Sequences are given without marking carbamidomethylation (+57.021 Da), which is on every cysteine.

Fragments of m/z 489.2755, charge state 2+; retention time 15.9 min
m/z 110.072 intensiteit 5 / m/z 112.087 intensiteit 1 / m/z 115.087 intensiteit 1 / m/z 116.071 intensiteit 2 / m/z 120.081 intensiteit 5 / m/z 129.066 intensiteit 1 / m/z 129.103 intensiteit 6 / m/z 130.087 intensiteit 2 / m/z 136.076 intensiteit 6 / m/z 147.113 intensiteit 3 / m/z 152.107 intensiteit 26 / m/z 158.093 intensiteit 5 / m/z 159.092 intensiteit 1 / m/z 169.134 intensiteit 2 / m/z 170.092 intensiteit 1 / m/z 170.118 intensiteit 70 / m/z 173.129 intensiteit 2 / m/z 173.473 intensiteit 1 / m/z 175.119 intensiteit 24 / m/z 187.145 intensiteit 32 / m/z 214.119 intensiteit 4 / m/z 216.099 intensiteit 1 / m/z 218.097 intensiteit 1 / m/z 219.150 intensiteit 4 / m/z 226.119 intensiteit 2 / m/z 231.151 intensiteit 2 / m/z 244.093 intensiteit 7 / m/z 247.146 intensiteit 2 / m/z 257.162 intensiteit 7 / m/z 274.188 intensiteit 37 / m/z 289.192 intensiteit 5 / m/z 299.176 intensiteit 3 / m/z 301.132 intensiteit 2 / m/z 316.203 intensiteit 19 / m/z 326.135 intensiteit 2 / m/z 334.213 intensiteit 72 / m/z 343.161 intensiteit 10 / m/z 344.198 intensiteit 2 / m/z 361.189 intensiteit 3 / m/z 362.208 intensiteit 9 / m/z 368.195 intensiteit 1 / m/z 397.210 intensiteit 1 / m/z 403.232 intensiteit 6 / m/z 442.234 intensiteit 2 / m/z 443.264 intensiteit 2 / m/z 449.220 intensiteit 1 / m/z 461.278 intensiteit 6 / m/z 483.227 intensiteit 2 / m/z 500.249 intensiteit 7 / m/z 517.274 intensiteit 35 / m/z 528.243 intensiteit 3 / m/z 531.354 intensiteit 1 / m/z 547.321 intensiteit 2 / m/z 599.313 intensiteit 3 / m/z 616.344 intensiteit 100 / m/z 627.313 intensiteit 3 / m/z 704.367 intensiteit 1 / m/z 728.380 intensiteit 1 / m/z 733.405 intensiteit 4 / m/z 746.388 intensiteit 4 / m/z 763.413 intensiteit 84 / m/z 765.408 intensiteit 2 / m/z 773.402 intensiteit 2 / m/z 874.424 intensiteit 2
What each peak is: y1 at 175.12; y2 at 274.19; y3 at 403.23; y4 at 517.27; y5 at 616.34; y6 at 763.41; b2 at 362.21; b3 at 461.28; b5 at 704.37; y1-NH3 at 158.09; y2-NH3 at 257.16; y4-NH3 at 500.25; y5-NH3 at 599.31; y6-NH3 at 746.39; b2-H2O at 344.20; b3-H2O at 443.26; a1 at 187.15; a2 at 334.21; int. VN at 214.12; int. NE-CO at 216.10; int. FV-CO at 219.15; int. NE at 244.09; int. FV at 247.15; int. VNE at 343.16; int. FVN at 361.19; int. VNEV at 442.23; R-NH3 immonium at 112.09; F immonium at 120.08
Peptide: K(+86.04)FVNEVR
Chance of being right: 0.90
PTMs: hydroxyisobutyrylation on K1 | Explained intensity: 71% | Precursor neutral mass: 976.536 Da | Order taken from the database: none

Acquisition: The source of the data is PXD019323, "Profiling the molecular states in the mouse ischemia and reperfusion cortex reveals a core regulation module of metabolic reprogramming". Taxon: Mus musculus. The protease here was trypsin. Fragmentation was carried out by HCD, with Q Exactive Plus as the instrument.